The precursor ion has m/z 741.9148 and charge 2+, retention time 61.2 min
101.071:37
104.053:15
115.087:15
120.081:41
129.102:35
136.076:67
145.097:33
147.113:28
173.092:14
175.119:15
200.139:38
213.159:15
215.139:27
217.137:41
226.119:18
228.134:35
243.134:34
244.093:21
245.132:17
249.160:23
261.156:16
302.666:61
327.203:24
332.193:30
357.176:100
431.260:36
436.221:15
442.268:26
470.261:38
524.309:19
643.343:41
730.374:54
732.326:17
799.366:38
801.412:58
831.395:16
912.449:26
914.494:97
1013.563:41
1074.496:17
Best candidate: LENLVIASPDVGGAK
How sure: high, 99%
Elemental formula: C65H111N17O22
Theoretical neutral mass: 1481.8090 Da
Mass error: +4.1 ppm
Backbone bonds with an ion: 10 of 14
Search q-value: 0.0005
Observed mass: 1481.815 Da
Fragment annotation:
129.102,y1-H2O
147.113,y1
200.139,y2-H2O
213.159,int LV
215.139,a2
228.134,int NL
243.134,b2
244.093,int EN
327.203,int NLV
332.193,y4
357.176,b3
431.260,y5
442.268,a4
470.261,b4
643.343,y7
730.374,y8
801.412,y9
914.494,y10
1013.563,y11

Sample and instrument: For digestion, trypsin was used. Instrument = Q Exactive HF; fragmentation = HCD.